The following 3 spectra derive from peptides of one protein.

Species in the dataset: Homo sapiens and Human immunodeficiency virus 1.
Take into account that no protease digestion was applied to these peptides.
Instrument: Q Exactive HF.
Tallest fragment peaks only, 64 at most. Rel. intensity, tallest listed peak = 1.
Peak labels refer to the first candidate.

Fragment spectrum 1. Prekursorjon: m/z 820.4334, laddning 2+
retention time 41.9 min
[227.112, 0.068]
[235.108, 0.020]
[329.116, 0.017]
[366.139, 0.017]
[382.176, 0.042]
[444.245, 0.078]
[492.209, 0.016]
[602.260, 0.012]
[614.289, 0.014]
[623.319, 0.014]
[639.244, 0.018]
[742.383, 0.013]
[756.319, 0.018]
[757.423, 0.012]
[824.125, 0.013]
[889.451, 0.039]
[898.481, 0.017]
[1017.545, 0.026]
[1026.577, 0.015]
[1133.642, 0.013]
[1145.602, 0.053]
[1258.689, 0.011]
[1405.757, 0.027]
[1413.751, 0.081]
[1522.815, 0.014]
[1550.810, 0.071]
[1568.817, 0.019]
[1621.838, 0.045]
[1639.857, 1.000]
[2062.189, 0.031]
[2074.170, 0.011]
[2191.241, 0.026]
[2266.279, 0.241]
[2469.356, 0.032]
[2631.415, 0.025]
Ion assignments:
  227.112 y2 +HA
  614.289 y6
  742.383 y7 +K
  889.451 y8 +F
  1017.545 y9 +K
  1145.602 y11 +GA
  1258.689 y12 +L
  1405.757 y13 +F
  235.108 b2 +YA
  382.176 b3 +F
  623.319 b6 +LGA
  898.481 b8 +KF
  1026.577 b9 +K
  1413.751 b13
  1550.810 b14 +H
  1522.815 a14
  1639.857 prec
Best candidate: YAFLGAKFKTSAQHA (confident)

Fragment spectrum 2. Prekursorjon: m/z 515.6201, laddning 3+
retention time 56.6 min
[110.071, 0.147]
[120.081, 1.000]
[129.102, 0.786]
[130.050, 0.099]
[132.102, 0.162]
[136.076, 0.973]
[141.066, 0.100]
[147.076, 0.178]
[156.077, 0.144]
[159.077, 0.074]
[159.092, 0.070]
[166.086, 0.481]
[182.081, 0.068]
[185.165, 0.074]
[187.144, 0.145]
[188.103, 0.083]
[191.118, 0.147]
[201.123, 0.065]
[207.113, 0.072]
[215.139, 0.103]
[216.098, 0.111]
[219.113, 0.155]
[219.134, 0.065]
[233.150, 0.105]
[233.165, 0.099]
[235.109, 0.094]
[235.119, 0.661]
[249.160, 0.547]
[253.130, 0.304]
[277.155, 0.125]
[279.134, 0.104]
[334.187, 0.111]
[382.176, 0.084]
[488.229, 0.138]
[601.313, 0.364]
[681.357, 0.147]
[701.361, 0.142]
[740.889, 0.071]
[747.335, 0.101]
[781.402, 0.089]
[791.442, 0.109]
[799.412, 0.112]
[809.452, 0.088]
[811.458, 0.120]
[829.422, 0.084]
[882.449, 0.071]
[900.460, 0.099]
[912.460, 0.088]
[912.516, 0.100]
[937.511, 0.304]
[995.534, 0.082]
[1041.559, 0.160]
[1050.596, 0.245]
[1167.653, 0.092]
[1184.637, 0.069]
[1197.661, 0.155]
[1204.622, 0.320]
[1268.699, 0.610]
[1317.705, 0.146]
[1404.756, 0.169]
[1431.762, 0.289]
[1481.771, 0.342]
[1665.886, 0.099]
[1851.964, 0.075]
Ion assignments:
  147.076 y1 +Q
  681.357 y6
  809.452 y7 +K
  937.511 y9 +GA
  1050.596 y10 +L
  1197.661 y11 +F
  1268.699 y12 +A
  1431.762 y13 +Y
  277.155 b2 +LY
  130.050 y1-NH3
  791.442 y7-H2O
  249.160 a2
  382.176 int YAF
  120.081 imm F
  136.076 imm Y
Best candidate: LYAFLGAKFKTSAQ (confident)

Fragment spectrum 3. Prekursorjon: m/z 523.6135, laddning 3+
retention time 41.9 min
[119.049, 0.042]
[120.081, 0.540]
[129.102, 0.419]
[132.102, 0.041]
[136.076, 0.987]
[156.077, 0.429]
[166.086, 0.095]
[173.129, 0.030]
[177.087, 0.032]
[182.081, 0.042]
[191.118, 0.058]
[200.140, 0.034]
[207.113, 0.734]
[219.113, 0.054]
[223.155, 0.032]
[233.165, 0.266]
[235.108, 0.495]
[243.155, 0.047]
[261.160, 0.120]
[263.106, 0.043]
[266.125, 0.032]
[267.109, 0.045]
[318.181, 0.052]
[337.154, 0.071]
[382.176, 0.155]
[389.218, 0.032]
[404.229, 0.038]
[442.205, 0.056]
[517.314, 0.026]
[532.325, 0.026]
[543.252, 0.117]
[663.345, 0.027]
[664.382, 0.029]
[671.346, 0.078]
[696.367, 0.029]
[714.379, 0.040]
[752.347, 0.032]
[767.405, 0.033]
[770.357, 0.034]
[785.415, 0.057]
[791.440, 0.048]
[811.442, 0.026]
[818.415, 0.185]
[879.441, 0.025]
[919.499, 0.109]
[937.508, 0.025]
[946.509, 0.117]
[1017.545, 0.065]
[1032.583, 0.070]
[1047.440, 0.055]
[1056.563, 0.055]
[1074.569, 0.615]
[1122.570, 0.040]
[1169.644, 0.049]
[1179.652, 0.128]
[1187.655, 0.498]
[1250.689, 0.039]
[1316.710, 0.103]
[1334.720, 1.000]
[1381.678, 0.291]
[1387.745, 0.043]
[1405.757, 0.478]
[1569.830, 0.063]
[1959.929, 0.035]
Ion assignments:
  156.077 y1 +H
  442.205 y4 +SAQ
  543.252 y5 +T
  671.346 y6 +K
  818.415 y7 +F
  946.509 y8 +K
  1017.545 y9 +A
  1074.569 y10 +G
  1187.655 y11 +L
  1334.720 y12 +F
  1405.757 y13 +A
  235.108 b2 +YA
  382.176 b3 +F
  266.125 y2-H2O
  267.109 y2-NH3
  1056.563 y10-H2O
  1169.644 y11-H2O
  1316.710 y12-H2O
  1387.745 y13-H2O
  207.113 a2
  191.118 int AF-CO
  200.140 int AK
  219.113 int AF
  233.165 int FL-CO
  261.160 int FL
  318.181 int FLG
  389.218 int AFLG
  404.229 int GAKF
  120.081 imm F
  136.076 imm Y
Best candidate: YAFLGAKFKTSAQH (confident)

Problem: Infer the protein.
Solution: C-X-C chemokine receptor type 4 (CXCR4, P61073, Homo sapiens).

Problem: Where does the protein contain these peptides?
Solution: LYAFLGAKFKTSAQ (301-314), YAFLGAKFKTSAQH (302-315), YAFLGAKFKTSAQHA (302-316).

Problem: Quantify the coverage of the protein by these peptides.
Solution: 5% of the protein: 16 of 352 residues.